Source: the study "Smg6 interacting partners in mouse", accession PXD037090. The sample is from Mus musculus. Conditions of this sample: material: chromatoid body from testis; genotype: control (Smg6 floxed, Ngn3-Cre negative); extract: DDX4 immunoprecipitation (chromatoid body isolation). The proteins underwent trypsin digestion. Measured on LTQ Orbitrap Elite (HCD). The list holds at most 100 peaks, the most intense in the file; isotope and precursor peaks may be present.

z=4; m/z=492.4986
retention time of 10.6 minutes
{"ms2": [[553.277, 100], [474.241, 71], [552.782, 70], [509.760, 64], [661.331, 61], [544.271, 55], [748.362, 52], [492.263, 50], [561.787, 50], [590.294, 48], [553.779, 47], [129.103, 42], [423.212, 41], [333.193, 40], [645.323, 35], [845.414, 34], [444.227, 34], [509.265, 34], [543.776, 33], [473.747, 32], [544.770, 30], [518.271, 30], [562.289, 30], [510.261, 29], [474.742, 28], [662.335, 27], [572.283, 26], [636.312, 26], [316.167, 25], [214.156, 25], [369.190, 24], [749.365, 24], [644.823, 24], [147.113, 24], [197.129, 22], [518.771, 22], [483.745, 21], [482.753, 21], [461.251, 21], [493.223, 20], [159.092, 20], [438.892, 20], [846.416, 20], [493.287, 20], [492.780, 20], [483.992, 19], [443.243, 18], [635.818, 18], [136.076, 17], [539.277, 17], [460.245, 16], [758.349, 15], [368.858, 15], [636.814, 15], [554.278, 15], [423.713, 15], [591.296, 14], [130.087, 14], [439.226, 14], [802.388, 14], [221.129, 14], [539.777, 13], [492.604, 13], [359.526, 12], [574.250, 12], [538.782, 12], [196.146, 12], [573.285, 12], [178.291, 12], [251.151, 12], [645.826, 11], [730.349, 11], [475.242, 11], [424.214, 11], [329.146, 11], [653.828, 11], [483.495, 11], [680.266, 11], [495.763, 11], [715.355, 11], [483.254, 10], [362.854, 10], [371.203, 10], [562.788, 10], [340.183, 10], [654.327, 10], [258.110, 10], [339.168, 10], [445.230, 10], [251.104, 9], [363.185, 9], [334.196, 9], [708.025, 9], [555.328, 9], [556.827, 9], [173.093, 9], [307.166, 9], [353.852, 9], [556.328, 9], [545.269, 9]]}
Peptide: QIDSHRVQASPSAEQWK (near certain)
PTMs: none
Elemental formula: C84H131N27O28
Calculated monoisotopic mass: 1965.9657 Da
Bond coverage: 10 of 16
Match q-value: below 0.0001
Protein: Tudor domain-containing protein 1 (Tdrd1, Q99MV1)
Protein positions: 908-924
Peak assignments: y1-18 129.103; y1-17 130.087; y1 147.113; W immonium 159.092; a2 214.156; internal EQ 258.110; y2-17 316.167; internal AEQ 329.146; y2 333.193; y2+i 334.196; b3-18 339.168; b6^2 369.190; y7^2 423.212; y7^2+i 423.713; y7^2+2i 424.214; y3-18 443.243; y3-17 444.227; y3-17+i 445.230; y3 461.251; b8-18^2 473.747; b8-17^2 474.241; b8-17^2+i 474.742; b8-17^2+2i 475.242; b8^2 482.753; b8^2+i 483.254; b9-18^2 509.265; b9-17^2 509.760; b9-17^2+i 510.261; b9^2 518.271; b9^2+i 518.771; b10-18^2 552.782; b10-17^2 553.277; b10-17^2+i 553.779; b10-17^2+2i 554.278; b10^2 561.787; b10^2+i 562.289; b10^2+2i 562.788; y4-18 572.283; y4-18+i 573.285; y4 590.294; y4+i 591.296; b12-18^2 644.823; b12-17^2 645.323; b12-17^2+i 645.826; b12^2 653.828; b12^2+i 654.327; y5 661.331; y5+i 662.335; y6-18 730.349; y6 748.362; y6+i 749.365; y7 845.414; y7+i 846.416